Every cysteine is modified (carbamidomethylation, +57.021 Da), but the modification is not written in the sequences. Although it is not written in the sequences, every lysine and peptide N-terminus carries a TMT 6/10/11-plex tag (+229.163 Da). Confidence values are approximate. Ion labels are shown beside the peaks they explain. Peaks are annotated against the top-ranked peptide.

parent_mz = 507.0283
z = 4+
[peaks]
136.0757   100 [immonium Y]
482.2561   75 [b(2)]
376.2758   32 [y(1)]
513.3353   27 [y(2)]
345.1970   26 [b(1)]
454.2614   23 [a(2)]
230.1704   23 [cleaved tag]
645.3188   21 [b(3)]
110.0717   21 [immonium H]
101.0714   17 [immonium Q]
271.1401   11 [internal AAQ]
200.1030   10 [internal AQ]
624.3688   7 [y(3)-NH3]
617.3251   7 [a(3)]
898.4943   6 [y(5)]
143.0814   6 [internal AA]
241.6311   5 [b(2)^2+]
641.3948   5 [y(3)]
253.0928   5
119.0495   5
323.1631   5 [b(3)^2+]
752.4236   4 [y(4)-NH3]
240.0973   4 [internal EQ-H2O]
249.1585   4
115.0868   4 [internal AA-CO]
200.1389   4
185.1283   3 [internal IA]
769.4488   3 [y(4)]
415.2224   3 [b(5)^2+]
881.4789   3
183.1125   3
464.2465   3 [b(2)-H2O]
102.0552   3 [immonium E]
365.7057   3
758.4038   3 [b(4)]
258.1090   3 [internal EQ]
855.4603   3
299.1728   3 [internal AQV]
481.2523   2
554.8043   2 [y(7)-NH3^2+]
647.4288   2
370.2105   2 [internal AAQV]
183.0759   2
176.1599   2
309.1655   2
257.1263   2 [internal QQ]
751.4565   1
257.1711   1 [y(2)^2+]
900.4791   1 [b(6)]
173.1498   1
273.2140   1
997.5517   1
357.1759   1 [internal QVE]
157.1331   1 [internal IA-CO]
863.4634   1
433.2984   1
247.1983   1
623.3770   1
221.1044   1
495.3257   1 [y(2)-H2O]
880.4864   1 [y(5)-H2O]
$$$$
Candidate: DHYIAAQVEQQHK 99%
Modifications: only the fixed ones
Formula: C84[13C]8H143N23[15N]2O26
Calculated monoisotopic mass: 2024.0845 Da
Share of listed intensity explained: 90%
Backbone bonds with an ion: 11 of 12
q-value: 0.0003
From protein: Cyclin-T2 (CCNT2, O60583)
Position in protein: 454-466
Protein's organism: Homo sapiens
Precursor neutral mass: 2024.084 Da
Residues whose order the peaks leave open: Q7-V8

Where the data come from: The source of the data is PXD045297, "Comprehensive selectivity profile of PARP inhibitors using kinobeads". Species sampled: Homo sapiens. Recorded for this sample: material: lysate mix of HEK293, K-562, HepG2 cells and placenta; method: kinobeads pull-down, TMT labelled. Cleaved with trypsin.